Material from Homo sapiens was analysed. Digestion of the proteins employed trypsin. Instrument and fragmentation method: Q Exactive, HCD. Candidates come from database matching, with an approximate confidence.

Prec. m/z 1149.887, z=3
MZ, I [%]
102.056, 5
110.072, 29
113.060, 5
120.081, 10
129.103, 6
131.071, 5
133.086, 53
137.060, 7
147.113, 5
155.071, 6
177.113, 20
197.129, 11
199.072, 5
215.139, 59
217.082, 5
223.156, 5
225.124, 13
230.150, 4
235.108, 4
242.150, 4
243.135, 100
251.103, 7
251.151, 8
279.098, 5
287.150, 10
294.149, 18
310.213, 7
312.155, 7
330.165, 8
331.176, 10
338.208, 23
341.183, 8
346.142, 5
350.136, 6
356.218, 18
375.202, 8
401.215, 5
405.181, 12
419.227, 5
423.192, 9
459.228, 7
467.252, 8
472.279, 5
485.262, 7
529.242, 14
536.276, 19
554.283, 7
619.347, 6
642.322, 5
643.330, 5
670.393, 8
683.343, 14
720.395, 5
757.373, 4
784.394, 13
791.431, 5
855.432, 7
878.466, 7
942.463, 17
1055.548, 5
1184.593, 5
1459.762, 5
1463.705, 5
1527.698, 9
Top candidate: ELLESFDSALQSAK[GG]SSLGGNDELSATFLEM[Oxidation]K (very likely)
Formula: C147H235N37O56S
Calculated monoisotopic mass: 3446.6399 Da
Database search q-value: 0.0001
Precursor neutral mass: 3446.639 Da
Order not shown by the fragments: E1-L2, S5-L17, G18-D21
Assignments: 102.056 a_1 | 120.081 immonium F | 129.103 y_1-H2O | 147.113 y_1 | 199.072 ES-H2O internal | 215.139 a_2 | 217.082 ES internal | 225.124 b_2-H2O | 230.150 y_2-CH4SO | 235.108 SF internal | 242.150 LQ internal | 243.135 b_2 | 294.149 y_2 | 312.155 LES-H2O internal | 330.165 LES internal | 338.208 b_3-H2O | 350.136 SFD internal | 356.218 b_3 | 401.215 SAK[GG] internal | 405.181 y_3-H2O | 423.192 y_3 | 467.252 b_4-H2O | 472.279 y_4-CH4SO | 485.262 b_4 | 536.276 y_4 | 554.283 b_5-H2O | 619.347 y_5-CH4SO | 683.343 y_5 | 720.395 y_6-CH4SO | 784.394 y_6 | 791.431 y_7-CH4SO | 855.432 y_7 | 878.466 y_8-CH4SO | 942.463 y_8 | 1055.548 y_9 | 1184.593 y_10 | 1463.705 y_14-CH4SO | 1527.698 y_14